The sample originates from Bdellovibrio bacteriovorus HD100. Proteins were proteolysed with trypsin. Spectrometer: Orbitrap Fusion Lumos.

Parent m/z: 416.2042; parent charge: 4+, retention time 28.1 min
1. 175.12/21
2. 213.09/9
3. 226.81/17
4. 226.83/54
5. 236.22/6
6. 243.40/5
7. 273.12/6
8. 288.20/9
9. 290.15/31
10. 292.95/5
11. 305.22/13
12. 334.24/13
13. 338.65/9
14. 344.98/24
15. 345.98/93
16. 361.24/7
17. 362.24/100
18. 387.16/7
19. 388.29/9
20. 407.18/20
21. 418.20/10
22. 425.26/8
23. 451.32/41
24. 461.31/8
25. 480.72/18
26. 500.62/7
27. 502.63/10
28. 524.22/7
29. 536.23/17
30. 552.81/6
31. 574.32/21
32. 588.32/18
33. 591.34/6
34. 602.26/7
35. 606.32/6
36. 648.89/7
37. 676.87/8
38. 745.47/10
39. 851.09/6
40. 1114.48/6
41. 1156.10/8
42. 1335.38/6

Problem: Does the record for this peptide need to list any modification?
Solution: Yes. Modification(s): a TMTpro tag on the N-terminus.

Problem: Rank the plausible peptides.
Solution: [TMTpro]-GPDQFHDRDDR
Confidence: near certain

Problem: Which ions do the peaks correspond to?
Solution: y1 = 175.12, y2-NH3 = 273.12, y2 = 290.15, cleaved tag = 305.22, a1 = 334.24, y5 2+ = 338.65, b1 = 362.24, y3-H2O = 387.16, y6 2+ = 407.18, y7 2+ = 480.72, internal HDRD = 524.22, y8-NH3 2+ = 536.23, b3 = 574.32, y9 2+ = 602.26